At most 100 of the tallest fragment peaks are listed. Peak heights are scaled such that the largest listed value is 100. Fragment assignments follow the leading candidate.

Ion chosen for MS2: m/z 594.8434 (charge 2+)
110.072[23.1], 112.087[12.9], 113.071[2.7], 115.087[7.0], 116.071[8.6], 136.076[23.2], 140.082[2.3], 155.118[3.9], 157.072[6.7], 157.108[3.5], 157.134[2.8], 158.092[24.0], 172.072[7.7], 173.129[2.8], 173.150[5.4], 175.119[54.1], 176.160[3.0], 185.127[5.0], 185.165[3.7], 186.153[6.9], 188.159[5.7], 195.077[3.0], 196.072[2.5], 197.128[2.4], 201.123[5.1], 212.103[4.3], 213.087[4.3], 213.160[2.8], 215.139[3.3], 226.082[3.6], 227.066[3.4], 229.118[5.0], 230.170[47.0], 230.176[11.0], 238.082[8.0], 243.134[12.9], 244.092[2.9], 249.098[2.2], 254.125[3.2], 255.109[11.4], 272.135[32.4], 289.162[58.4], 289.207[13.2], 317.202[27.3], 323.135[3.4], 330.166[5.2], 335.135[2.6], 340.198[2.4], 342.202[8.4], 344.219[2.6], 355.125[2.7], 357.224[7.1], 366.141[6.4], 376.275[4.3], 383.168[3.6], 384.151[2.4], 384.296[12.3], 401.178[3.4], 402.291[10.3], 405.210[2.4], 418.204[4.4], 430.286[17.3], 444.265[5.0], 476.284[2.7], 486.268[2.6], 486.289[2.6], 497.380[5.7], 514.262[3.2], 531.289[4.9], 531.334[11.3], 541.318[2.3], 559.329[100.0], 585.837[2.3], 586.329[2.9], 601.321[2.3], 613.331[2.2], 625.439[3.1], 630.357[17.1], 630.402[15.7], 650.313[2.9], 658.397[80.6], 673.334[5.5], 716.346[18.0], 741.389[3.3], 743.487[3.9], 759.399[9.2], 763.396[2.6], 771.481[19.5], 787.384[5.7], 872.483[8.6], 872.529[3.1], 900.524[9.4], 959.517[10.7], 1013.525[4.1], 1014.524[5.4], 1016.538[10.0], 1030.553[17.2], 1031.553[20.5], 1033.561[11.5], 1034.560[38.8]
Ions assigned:
175.119 → y1
289.162 → y2
418.204 → y3
531.289 → y4
630.357 → y5
759.399 → y6
872.483 → y7
317.202 → b1
430.286 → b2
559.329 → b3
658.397 → b4
771.481 → b5
900.524 → b6
157.108 → y1-H2O
158.092 → y1-NH3
272.135 → y2-NH3
401.178 → y3-NH3
514.262 → y4-NH3
613.331 → y5-NH3
741.389 → y6-H2O
541.318 → b3-H2O
289.207 → a1
402.291 → a2
531.334 → a3
630.402 → a4
743.487 → a5
872.529 → a6
585.837 → precursor-H2O(2+)
586.329 → precursor-NH3(2+)
185.165 → int(VI-CO)
201.123 → int(EV-CO)
213.160 → int(VI)
215.139 → int(IE-CO)
226.082 → int(EN-H2O)
229.118 → int(EV)
243.134 → int(IE)
244.092 → int(EN)
342.202 → int(IEV)
112.087 → Imm-R-NH3
230.170 → intact tag
Peptide: (tmt)-SIEVIENR
Certainty: 0.99
PTMs: a TMT 6/10/11-plex tag on the N-terminus
Elemental formula: C48[13C]4H90N13[15N]O17
Mass error: +0.8 ppm
Explained intensity: 62%
Backbone bonds with an ion: 7 of 7
Source protein: Nuclear autoantigenic sperm protein (NASP, P49321)
Taxon: Homo sapiens
Neutral mass: 1187.672 Da

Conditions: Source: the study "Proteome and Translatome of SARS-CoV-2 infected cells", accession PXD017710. Sample species: Homo sapiens. The sample: run type: fraction series; material: cells; fraction: 2. For digestion, trypsin was used. The mass spectrometer used was Q Exactive HF, with HCD as the fragmentation method.